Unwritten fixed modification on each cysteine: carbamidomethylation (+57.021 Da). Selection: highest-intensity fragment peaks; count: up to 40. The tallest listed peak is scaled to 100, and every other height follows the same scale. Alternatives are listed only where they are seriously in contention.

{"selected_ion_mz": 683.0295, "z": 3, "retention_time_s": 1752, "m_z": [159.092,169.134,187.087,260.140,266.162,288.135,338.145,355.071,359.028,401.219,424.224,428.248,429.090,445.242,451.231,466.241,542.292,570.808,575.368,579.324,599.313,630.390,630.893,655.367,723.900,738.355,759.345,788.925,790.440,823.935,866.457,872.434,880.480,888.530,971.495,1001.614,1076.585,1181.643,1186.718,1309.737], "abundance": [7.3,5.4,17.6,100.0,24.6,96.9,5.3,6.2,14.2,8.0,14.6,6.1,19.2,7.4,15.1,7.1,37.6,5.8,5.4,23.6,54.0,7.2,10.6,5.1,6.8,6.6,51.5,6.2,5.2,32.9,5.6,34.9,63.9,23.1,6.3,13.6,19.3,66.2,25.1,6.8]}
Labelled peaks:
ion	m/z
y5	445.242
y6 +P	542.292
y7 +G	599.313
y8 +C	759.345
y9 +L	872.434
y10 +V	971.495
y12 +PL	1181.643
y13 +K	1309.737
y13(2+)	655.367
y14(2+) +H	723.900
y16(2+) +AE	823.935
y17(2+) +L	880.480
b2 +TW	288.135
b3 +L	401.219
b6 +AEH	738.355
b7 +K	866.457
b9 +PL	1076.585
b10-18(2+)	579.324
a2	260.140
internal HK	266.162
internal AEH	338.145
internal LAEH	451.231
internal AEHK	466.241
immonium W	159.092
Shortlist:
  TWLAEHKPLVLCGPPGSGK | confident, 99%
Formula: C93H147N25O25S; Monoisotopic mass: 2046.0721 Da; Error: -2.6 ppm; Matched intensity: 79%

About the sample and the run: Sample from Homo sapiens. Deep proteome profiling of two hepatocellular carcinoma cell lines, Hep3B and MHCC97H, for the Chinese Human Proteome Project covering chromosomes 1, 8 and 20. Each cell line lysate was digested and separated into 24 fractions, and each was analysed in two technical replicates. Recorded for this sample: run type: fraction series; strain: MHCC97H; material: cells; health: hepatocellular carcinoma; method: Q Exactive, data-dependent LC-MS/MS; fraction: fraction 14. Fragmentation type: HCD.